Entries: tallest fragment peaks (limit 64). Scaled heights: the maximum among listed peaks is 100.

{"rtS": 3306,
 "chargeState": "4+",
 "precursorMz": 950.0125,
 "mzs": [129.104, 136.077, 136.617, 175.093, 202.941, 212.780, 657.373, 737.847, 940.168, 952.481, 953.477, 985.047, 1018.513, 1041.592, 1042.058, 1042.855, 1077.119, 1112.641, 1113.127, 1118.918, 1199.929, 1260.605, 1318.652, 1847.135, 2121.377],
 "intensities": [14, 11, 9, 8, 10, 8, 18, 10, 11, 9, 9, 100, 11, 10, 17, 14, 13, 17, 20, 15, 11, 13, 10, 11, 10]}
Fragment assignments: 985.05 y16++, 1041.59 y17++ +I, 1077.12 y18++ +A, 1112.64 y19++ +A, 1260.61 b11, 737.85 b13++ +VD, 136.08 imm Y
Sequences that fit:
  TIHDLFNYQAGVDVAAIPPLLQFKLEEDNIKER - 0.60

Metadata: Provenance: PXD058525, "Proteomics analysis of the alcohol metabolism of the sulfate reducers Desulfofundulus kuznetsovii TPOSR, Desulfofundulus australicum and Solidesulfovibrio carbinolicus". Sample conditions: material: cells; genotype: wild type; treatment: electron donor: methanol; dose: 20 mM; medium: sulfate basal medium with cobalt and vitamin B12; time: mid-exponential phase. Digest: trypsin. Acquisition details: instrument Orbitrap Exploris 480, fragmentation HCD.